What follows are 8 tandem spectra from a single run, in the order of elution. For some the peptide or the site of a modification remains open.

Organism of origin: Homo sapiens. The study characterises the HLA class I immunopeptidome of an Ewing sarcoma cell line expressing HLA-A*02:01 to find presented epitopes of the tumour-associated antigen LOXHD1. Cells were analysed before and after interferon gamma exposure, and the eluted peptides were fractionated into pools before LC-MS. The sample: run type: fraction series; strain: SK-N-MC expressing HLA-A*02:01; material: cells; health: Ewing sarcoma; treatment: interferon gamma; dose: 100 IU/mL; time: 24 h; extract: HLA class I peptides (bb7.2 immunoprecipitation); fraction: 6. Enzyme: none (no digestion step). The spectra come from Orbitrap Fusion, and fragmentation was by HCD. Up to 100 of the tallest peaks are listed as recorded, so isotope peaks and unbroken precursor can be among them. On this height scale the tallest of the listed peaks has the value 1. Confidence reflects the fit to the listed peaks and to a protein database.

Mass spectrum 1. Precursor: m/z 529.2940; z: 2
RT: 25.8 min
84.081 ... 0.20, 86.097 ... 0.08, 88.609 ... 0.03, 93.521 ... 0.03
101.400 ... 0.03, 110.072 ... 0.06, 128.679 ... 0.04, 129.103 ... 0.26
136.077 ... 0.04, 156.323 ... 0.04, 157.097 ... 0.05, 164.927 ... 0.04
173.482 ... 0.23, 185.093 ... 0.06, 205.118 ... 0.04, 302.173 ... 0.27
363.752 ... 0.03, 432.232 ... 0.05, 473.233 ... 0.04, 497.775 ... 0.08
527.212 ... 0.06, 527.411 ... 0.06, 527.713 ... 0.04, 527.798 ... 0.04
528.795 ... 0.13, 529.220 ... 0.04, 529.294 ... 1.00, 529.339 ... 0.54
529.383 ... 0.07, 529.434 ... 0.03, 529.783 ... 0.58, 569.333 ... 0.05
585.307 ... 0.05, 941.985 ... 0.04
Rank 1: not identified
Observed mass: 1056.573 Da

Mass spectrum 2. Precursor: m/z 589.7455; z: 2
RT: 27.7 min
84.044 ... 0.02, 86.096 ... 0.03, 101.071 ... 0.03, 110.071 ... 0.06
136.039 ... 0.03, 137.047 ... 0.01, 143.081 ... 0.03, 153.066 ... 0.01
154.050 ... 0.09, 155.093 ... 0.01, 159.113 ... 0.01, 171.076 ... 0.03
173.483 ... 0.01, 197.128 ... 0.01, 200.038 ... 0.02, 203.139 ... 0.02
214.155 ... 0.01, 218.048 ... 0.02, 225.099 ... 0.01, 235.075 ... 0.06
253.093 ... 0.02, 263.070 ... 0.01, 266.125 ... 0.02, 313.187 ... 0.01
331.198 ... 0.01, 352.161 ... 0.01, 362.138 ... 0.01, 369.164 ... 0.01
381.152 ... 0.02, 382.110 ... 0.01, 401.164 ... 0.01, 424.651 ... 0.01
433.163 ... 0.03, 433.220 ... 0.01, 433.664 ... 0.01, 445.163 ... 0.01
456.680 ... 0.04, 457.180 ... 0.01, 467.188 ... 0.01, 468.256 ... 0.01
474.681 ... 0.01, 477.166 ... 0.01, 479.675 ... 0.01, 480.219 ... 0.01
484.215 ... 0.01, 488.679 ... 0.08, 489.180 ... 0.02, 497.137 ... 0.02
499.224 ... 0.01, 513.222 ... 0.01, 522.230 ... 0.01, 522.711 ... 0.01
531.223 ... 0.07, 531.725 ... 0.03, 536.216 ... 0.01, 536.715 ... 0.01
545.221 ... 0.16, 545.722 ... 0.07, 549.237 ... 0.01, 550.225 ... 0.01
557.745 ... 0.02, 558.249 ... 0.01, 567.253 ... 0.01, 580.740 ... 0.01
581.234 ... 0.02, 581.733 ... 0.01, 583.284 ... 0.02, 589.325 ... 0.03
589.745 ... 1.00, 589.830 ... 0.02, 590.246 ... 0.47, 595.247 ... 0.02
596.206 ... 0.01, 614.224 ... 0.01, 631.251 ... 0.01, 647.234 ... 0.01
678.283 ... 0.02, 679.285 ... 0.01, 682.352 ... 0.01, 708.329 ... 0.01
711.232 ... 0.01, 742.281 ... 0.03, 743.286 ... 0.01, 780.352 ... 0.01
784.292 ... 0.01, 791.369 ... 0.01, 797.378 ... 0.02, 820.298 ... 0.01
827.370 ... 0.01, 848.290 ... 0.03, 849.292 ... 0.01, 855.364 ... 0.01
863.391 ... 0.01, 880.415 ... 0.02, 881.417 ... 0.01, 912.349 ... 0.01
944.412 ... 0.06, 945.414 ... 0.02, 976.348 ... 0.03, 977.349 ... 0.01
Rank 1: not identified
Observed mass: 1177.476 Da

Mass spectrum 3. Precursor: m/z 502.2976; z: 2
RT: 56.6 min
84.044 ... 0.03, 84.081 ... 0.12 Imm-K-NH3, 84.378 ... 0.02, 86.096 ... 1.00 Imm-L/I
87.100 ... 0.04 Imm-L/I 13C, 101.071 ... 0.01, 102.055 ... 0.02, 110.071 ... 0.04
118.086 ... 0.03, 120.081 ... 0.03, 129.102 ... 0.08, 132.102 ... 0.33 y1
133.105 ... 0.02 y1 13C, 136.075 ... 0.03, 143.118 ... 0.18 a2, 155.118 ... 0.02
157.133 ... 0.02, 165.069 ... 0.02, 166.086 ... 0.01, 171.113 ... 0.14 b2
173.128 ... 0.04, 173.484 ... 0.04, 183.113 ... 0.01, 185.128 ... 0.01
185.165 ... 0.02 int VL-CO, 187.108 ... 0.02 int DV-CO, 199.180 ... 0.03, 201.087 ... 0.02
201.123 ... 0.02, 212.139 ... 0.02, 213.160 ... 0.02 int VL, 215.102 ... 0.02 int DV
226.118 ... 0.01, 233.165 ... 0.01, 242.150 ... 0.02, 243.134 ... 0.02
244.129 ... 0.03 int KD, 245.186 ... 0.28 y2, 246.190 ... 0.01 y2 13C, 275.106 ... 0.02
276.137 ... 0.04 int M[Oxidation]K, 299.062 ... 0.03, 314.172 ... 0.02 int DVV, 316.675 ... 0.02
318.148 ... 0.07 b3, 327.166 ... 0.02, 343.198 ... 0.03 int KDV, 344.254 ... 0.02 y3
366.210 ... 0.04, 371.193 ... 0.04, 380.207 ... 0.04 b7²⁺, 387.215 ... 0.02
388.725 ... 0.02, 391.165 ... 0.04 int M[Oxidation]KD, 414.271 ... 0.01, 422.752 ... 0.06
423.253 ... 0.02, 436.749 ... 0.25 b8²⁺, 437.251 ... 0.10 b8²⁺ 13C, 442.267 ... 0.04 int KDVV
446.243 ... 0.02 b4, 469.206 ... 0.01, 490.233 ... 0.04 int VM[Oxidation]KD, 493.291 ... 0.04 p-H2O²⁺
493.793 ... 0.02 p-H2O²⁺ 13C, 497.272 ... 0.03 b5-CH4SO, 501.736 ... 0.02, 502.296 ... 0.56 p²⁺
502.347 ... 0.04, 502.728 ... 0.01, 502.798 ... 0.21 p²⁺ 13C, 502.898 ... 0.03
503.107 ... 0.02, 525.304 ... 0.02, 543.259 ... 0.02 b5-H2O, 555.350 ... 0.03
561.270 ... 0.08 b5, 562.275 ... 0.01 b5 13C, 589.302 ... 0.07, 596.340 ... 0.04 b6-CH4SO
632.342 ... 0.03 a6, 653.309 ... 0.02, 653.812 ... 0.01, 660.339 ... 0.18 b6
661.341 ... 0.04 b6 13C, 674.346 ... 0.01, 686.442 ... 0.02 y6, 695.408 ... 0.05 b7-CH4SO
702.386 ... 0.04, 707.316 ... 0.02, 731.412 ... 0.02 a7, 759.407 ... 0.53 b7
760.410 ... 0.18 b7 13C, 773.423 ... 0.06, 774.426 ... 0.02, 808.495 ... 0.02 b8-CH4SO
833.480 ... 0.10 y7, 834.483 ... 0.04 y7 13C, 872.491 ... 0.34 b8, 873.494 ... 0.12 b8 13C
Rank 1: AVM[Oxidation]KDVVLI
Certainty: strong, 95%
Modified residues: oxidation on M3 | Precursor mass error: +2.3 ppm | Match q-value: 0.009 | Protein match: DNA-directed RNA polymerase I subunit RPA1 (POLR1A, O95602) | Protein positions: 330-338 | Observed mass: 1002.581 Da | Order taken from the database: A1-V2

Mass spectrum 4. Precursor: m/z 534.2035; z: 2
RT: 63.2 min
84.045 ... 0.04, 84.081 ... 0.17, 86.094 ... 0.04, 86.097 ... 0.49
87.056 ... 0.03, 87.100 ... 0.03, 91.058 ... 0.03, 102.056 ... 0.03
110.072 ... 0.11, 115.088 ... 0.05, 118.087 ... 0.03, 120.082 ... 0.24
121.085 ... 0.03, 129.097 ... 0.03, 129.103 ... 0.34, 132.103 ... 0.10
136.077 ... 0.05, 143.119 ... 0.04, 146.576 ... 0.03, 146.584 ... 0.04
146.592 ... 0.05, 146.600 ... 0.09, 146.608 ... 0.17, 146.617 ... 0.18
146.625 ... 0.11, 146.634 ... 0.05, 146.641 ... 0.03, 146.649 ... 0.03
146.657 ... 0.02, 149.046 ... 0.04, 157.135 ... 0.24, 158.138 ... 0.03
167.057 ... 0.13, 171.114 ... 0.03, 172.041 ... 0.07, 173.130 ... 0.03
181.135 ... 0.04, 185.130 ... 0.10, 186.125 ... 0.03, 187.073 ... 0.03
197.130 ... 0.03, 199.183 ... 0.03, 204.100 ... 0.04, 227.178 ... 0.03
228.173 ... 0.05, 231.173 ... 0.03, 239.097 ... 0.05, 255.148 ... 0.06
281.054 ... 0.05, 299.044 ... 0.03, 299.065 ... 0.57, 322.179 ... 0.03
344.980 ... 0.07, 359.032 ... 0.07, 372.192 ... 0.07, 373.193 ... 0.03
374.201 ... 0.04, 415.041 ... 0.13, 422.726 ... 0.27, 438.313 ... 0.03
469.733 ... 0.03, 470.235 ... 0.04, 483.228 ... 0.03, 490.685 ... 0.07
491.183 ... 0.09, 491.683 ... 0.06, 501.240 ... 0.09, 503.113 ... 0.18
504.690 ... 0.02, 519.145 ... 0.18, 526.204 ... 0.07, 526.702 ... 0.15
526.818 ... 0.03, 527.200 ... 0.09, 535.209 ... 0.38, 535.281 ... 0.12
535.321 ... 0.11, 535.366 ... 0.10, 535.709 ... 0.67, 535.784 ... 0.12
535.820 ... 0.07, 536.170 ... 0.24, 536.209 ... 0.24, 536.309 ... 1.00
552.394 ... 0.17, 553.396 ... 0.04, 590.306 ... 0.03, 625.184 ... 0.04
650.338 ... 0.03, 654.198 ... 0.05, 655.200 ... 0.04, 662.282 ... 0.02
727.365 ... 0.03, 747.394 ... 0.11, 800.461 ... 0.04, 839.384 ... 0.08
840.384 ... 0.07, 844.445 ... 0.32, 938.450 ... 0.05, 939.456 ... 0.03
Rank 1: no peptide assigned
Observed mass: 1066.392 Da

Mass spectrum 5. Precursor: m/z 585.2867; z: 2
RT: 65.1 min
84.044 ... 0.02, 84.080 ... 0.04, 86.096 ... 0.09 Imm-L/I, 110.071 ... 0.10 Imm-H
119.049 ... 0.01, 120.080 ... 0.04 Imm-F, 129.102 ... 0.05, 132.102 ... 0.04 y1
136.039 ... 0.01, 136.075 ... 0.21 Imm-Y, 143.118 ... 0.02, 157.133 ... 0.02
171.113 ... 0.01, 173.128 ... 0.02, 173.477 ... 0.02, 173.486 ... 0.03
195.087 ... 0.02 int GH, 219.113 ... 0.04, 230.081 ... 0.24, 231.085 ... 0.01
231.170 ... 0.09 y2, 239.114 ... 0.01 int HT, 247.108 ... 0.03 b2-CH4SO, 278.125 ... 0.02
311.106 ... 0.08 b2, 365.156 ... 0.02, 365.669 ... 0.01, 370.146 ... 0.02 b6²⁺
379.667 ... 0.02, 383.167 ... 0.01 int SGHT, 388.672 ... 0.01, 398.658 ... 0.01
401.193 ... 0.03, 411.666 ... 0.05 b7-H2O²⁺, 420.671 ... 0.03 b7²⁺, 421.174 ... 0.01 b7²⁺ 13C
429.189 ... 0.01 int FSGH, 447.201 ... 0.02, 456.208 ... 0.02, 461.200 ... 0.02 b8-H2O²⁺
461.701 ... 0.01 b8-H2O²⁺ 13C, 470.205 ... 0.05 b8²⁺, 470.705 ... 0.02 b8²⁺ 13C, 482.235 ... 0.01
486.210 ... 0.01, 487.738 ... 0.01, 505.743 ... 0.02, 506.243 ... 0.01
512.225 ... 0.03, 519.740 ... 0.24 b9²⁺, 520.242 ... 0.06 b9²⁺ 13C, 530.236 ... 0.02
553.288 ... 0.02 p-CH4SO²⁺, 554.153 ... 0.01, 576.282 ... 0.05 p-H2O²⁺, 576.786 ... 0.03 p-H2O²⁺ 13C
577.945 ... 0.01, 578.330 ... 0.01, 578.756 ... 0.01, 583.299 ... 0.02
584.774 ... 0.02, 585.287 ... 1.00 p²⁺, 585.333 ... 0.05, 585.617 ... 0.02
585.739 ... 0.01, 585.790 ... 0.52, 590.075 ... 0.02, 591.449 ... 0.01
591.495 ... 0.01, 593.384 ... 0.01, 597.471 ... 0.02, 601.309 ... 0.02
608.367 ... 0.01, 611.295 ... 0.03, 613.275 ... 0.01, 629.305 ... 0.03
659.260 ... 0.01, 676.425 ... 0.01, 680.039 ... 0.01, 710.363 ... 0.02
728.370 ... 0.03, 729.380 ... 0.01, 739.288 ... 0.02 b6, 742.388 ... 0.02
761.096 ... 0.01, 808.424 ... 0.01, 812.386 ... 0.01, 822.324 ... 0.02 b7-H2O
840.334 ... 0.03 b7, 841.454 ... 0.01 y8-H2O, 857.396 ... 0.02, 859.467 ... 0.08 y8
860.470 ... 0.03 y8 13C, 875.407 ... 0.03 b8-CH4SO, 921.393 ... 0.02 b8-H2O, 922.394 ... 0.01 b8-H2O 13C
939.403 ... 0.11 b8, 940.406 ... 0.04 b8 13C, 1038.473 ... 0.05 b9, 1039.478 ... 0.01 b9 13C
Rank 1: YM[Oxidation]FSGHTVVL
Certainty: strong, 90%
Modified residues: oxidation on M2 | Precursor mass error: +0.1 ppm | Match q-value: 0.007 | Protein match: Sphingomyelin synthase-related protein 1 (SAMD8, Q96LT4) | Protein positions: 296-305 | Observed mass: 1168.559 Da | Order taken from the database: Y1-M2, F3-H6

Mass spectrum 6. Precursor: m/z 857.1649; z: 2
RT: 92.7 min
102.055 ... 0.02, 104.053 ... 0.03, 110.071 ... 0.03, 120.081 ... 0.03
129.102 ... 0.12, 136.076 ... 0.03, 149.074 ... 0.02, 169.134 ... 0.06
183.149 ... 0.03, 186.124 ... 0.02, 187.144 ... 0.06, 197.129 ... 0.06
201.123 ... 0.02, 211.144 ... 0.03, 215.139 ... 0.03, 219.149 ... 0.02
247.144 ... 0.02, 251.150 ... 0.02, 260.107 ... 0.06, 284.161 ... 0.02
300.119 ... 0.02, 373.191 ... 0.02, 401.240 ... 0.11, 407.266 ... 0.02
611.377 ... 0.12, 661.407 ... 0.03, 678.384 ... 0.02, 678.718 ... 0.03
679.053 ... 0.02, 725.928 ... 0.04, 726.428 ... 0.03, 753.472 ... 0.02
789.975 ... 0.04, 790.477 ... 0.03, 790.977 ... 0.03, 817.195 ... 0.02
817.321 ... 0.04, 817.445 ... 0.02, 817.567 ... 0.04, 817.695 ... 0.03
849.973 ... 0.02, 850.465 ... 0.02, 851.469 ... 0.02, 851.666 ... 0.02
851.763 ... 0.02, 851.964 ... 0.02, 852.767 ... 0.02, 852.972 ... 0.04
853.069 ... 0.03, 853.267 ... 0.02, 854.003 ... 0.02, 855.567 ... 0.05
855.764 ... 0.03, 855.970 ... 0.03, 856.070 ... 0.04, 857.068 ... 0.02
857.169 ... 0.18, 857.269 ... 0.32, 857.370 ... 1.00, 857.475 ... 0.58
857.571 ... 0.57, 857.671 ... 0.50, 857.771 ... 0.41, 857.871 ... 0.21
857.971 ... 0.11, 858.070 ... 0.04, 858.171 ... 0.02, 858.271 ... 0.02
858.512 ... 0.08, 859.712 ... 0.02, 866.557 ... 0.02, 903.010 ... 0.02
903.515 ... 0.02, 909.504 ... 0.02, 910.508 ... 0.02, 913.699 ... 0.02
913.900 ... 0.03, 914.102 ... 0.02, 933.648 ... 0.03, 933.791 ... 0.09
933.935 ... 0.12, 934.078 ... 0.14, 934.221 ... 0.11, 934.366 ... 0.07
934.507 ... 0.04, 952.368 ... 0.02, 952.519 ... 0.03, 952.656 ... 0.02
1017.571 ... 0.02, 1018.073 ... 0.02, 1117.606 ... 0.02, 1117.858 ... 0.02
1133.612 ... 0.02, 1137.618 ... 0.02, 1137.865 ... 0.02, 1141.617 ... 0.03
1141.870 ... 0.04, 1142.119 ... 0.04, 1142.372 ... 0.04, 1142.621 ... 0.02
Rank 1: unknown
Observed mass: 1712.315 Da

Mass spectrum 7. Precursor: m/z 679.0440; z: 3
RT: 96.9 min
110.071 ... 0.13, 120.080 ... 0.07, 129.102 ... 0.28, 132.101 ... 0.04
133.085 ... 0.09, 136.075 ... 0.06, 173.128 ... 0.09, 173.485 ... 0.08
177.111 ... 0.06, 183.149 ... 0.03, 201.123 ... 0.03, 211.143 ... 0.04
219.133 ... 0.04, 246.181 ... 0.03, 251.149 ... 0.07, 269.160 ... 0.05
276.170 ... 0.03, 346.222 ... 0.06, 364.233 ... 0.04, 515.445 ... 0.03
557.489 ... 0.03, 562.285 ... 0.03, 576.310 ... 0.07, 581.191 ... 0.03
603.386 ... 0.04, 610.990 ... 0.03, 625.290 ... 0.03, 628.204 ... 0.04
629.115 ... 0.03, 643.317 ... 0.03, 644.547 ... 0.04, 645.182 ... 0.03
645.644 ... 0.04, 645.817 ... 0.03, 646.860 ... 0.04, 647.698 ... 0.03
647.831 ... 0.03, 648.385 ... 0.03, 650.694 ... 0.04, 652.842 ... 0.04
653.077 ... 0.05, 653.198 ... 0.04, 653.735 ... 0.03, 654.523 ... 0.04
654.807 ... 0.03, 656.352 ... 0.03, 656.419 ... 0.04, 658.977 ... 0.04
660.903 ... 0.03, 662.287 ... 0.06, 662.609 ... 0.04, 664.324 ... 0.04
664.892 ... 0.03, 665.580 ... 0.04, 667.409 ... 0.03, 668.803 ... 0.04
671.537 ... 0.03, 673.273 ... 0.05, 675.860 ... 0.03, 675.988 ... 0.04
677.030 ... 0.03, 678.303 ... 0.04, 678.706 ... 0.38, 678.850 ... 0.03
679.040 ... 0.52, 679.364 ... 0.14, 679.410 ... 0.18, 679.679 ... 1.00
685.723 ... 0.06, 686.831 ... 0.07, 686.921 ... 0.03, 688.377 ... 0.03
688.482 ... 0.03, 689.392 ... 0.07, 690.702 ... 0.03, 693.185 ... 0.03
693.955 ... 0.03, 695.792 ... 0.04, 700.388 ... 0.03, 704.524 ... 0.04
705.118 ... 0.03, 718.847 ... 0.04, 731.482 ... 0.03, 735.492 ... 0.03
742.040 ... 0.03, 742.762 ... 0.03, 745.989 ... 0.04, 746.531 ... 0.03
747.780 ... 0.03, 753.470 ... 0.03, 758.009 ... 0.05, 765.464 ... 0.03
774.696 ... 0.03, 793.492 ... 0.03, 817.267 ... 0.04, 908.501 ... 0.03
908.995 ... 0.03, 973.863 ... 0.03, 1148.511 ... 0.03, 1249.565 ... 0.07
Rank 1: not identified
Observed mass: 2034.110 Da

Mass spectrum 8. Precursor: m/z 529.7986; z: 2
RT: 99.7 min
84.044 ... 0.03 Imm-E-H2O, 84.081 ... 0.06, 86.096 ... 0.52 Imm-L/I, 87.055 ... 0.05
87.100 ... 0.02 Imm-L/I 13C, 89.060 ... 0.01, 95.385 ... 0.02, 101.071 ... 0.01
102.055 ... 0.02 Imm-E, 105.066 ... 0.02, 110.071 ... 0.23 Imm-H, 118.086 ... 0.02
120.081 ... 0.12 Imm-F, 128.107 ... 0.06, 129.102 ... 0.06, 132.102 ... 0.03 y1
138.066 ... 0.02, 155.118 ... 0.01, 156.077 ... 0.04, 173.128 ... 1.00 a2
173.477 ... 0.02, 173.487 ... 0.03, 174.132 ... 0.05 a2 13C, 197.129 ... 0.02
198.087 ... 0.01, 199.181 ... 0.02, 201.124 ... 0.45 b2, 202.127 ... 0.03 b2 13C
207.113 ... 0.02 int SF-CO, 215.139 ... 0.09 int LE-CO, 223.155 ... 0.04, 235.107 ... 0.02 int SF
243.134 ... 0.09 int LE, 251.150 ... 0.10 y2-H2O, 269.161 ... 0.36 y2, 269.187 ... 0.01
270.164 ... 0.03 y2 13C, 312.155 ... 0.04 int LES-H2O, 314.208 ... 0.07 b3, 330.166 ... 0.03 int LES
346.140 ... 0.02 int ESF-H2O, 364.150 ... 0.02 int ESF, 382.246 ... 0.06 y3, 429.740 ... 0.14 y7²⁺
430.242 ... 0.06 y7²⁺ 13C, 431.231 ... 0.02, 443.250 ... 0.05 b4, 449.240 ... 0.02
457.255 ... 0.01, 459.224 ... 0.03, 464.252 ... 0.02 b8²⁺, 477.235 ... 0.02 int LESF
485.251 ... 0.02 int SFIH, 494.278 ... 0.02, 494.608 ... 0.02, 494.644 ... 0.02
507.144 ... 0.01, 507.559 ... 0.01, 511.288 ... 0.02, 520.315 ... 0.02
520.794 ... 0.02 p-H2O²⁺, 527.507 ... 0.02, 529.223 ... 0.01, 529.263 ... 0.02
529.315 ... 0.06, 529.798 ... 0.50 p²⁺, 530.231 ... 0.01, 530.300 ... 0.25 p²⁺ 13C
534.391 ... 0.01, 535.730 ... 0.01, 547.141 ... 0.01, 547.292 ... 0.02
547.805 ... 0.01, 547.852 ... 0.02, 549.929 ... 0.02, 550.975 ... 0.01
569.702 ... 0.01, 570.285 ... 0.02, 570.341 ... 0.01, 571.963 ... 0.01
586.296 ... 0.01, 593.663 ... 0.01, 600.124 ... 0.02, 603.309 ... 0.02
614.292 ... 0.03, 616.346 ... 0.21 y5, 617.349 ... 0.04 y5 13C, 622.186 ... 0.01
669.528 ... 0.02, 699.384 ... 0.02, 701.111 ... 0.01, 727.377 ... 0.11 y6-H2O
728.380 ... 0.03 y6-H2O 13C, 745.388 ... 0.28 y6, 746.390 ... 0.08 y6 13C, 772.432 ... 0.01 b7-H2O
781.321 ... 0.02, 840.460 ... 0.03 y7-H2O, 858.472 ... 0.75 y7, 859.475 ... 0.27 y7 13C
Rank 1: SILESFIHL
Certainty: strong, 90%
Modified residues: none | Precursor mass error: +1.7 ppm | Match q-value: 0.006 | Protein match: Protein furry homolog-like (FRYL, O94915) | Protein positions: 740-748 | Observed mass: 1057.583 Da | Order taken from the database: S1-I2, S5-F6